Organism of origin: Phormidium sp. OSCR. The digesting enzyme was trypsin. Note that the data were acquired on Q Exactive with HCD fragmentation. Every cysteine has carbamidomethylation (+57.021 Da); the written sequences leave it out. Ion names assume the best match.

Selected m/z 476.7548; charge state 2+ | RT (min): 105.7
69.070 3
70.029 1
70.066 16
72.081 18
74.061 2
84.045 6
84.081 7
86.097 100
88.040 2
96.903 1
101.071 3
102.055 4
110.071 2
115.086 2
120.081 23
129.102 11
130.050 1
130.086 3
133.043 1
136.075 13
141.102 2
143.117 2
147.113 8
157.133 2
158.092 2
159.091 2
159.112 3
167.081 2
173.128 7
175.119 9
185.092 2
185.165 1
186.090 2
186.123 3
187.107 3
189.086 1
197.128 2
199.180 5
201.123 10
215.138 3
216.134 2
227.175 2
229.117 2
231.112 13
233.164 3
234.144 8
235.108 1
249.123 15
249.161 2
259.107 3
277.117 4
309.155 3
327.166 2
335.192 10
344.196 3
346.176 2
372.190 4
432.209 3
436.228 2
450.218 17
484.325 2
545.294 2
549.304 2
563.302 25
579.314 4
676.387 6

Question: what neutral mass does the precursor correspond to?
The expression (m/z − 1.00728) × 2 evaluates to 951.495 Da.

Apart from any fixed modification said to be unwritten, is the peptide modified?
No, there is none to report.

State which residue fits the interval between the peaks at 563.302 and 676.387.
A gap of 113.085 fits leucine or isoleucine (L/I), residue mass 113.084.

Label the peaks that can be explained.
74.061: imm(T), 84.045: imm(E-H2O), 84.081: imm(K-NH3), 86.097: imm(L/I), 88.040: imm(D), 102.055: a(1), 120.081: imm(F), 129.102: y(1)-H2O, 130.086: y(1)-NH3, 147.113: y(1), 189.086: internal TS, 199.180: internal IL-CO, 201.123: internal LD-CO, 216.134: y(2)-H2O, 227.175: internal IL, 229.117: internal LD, 234.144: y(2), 249.123: a(2), 259.107: b(2)-H2O, 277.117: b(2), 335.192: y(3), 372.190: b(3)-H2O, 432.209: y(4)-H2O, 450.218: y(4), 545.294: y(5)-H2O, 563.302: y(5), 676.387: y(6)

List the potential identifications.
EFILDTSK
P(correct): 99%

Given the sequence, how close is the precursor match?
Calculated m/z 476.7529 implies an error of +3.9 ppm.

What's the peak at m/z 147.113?
At m/z 147.113 the ion is y(1), which denotes the last residue (K), charge 1+.

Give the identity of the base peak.
That peak, m/z 86.097, is imm(L/I): the immonium ion of leucine or isoleucine.

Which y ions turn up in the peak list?
y1, y2, y3, y4, y5 and y6.